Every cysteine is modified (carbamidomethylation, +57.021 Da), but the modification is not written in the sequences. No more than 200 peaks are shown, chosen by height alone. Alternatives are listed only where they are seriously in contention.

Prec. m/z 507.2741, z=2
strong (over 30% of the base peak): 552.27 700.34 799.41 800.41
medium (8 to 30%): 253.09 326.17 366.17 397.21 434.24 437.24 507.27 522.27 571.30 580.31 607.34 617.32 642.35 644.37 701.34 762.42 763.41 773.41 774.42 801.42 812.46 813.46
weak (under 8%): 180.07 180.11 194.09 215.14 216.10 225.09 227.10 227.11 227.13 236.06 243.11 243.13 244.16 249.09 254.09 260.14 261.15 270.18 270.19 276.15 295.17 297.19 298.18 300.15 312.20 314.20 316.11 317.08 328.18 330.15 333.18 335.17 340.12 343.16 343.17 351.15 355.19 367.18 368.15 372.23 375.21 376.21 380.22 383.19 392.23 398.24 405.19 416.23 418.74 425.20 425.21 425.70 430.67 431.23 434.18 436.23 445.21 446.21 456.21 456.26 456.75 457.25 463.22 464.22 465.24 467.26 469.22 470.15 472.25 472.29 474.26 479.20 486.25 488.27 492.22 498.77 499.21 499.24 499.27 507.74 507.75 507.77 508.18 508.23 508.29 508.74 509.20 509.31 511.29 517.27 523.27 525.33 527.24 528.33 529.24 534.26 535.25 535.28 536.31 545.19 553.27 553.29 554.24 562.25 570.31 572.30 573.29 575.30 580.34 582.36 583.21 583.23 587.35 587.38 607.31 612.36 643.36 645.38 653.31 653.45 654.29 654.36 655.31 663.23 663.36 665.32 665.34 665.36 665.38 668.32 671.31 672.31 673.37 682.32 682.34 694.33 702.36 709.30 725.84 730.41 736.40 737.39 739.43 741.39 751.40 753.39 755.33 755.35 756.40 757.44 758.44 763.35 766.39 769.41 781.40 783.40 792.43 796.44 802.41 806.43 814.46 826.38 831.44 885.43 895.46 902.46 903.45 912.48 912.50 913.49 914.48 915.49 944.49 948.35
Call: TLVEHVGMK [0.99]
Chemical formula: C44H76N12O13S | Error: -3.8 ppm | Bonds covered: 7 of 8 | Organism: Homo sapiens | Order taken from the database: M8-K9
Peak identities: b2 215.14, y2-H2O 260.14, b3 314.20, y3 335.17, internal VEH 366.17, internal VEH isotope 367.18, y4-H2O 416.23, internal HVGM 425.20, b8-H2O 2+ 425.21, y4 434.24, y8 2+ 456.75, y8 2+ isotope 457.25, p-NH3 2+ 498.77, p-NH3 2+ isotope 499.27, p 2+ 507.27, p 2+ isotope 507.77, y5 571.30, y5 isotope 572.30, b5 580.31, y6-H2O 682.34, y6 700.34, y6 isotope 701.34, b7 736.40, y7-H2O 781.40, y7 799.41, y7 isotope 800.41, y7 2nd isotope 801.42, y8-NH3 895.46, y8 912.50

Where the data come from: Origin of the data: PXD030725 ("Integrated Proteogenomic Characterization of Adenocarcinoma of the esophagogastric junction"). Material from Homo sapiens was analysed. Recorded for this sample: material: esophagogastric junction tissue. Digestion protease: trypsin. The data come from autoflex.